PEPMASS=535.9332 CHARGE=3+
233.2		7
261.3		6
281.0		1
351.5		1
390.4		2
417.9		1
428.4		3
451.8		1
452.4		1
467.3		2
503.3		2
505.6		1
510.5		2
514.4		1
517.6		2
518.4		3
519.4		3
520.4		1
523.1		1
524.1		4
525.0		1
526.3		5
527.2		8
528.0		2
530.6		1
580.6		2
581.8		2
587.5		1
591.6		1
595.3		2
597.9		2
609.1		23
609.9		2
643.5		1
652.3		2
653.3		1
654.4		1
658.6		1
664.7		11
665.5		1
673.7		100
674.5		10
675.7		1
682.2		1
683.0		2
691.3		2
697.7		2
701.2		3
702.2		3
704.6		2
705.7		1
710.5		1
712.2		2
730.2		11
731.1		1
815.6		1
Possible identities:
1. FLEGAWSIDQHFR (confident)
Mods: none; Molecular formula: C75H104N20O20; Calculated mass: 1604.7736 Da; Backbone bonds with an ion: 5 of 12; Stretches of unproven order: W6-R13
Peak identities: y9++ (580.6) | y10++ (609.1) | y11++ (673.7) | y12++ (730.2) | b2 (261.3) | b5 (518.4) | y11-H2O++ (664.7) | a2 (233.2)

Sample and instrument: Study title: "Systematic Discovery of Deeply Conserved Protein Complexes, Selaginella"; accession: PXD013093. The biological source of the sample is Selaginella moellendorffii. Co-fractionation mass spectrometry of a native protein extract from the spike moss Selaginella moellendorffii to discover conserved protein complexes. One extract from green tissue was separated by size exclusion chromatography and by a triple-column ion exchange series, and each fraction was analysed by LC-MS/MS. Experimental condition: run type: fraction series; material: green tissue; extract: native protein extract, size exclusion chromatography; fraction: SEC fraction 26. Peptides were produced with trypsin as the protease. Instrument | Orbitrap Fusion Lumos. The fragment scans are low resolution (about ±0.5 m/z).